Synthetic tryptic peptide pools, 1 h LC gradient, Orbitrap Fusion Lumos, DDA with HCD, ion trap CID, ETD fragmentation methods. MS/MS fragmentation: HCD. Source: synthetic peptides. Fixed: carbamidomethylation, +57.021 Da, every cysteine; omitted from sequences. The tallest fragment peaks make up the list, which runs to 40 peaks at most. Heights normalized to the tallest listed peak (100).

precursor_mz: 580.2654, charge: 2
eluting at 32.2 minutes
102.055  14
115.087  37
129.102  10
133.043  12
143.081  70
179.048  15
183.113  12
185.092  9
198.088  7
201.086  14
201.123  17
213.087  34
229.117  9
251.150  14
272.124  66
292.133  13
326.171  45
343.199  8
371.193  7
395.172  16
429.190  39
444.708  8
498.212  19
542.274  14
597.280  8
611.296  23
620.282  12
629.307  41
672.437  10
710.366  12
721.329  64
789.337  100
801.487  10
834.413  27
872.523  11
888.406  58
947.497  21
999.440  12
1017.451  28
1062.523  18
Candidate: AAEVCSLHLC 99%
Modified residues: only the fixed ones; Precursor mass error: +0.1 ppm; Intensity explained: 69%; Cleavages seen: 8 of 9; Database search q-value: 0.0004; Neutral mass: 1158.516 Da; Order not fixed by the main ion series: none
Labelled peaks: 102.055 -> imm(E), 115.087 -> a2, 133.043 -> imm(C(cam)), 143.081 -> b2, 179.048 -> y1, 183.113 -> internal SL-H2O, 201.086 -> internal AE, 201.123 -> internal SL, 229.117 -> internal EV, 251.150 -> internal LH, 272.124 -> b3, 292.133 -> y2, 343.199 -> a4, 371.193 -> b4, 395.172 -> y6 2+, 429.190 -> y3, 444.708 -> y7 2+, 498.212 -> internal CSLH, 542.274 -> y4, 611.296 -> y5-H2O, 629.307 -> y5, 789.337 -> y6, 888.406 -> y7, 999.440 -> y8-H2O, 1017.451 -> y8